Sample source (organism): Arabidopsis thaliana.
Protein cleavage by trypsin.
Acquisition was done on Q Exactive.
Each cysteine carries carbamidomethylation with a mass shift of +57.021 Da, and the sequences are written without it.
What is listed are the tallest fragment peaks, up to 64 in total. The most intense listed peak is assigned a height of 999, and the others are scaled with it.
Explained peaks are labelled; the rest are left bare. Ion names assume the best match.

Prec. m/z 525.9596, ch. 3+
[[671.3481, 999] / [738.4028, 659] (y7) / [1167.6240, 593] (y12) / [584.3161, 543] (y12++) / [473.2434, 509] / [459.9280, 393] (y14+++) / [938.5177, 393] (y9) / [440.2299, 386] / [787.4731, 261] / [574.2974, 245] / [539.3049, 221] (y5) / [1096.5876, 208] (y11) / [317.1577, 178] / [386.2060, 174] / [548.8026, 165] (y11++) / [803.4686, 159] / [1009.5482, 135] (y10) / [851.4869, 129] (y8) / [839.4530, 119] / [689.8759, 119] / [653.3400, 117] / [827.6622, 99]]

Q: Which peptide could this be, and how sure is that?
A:
- PTPIASASIAQVHGAR, probability 99%